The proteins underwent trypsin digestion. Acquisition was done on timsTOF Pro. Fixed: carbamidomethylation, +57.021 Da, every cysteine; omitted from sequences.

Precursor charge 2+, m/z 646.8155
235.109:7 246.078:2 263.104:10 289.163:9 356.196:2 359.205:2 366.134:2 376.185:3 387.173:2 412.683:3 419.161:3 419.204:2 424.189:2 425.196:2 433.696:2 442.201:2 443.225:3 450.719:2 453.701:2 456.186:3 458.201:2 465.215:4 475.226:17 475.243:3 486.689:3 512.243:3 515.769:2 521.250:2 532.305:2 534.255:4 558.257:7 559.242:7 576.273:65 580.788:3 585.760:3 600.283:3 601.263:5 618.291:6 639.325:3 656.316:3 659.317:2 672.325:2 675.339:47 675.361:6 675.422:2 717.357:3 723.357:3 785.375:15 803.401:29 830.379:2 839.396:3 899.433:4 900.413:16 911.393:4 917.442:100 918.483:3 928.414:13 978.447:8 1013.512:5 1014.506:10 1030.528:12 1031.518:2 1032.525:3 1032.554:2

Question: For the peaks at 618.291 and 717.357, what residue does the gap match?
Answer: They sit 99.066 apart, and that matches valine (V) (residue mass 99.068).

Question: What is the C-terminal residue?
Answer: R = arginine.

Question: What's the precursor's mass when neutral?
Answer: Take the m/z, subtract 1.00728, multiply what remains by 2, and you get 1291.616 Da.

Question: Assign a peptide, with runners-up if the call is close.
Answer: DFINQVTGENR (almost certain)

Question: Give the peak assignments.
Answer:
| m/z | ion |
|---|---|
| 235.109 | a2+ |
| 263.104 | b2+ |
| 289.163 | y2+ |
| 356.196 | internal INQ |
| 376.185 | b3+ |
| 443.225 | internal NQVT |
| 458.201 | y4-NH3+ |
| 475.226 | y4+ |
| 515.769 | y9++ |
| 558.257 | y5-H2O+ |
| 559.242 | y5-NH3+ |
| 576.273 | y5+ |
| 580.788 | y10-NH3++ |
| 600.283 | b5-H2O+ |
| 601.263 | b5-NH3+ |
| 618.291 | b5+ |
| 675.339 | y6+ |
| 717.357 | b6+ |
| 803.401 | y7+ |
| 899.433 | y8-H2O+ |
| 900.413 | y8-NH3+ |
| 917.442 | y8+ |
| 1013.512 | y9-NH3+ |
| 1030.528 | y9+ |

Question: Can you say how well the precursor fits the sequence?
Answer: By calculation the m/z is 646.8151, which means an error of +0.6 ppm.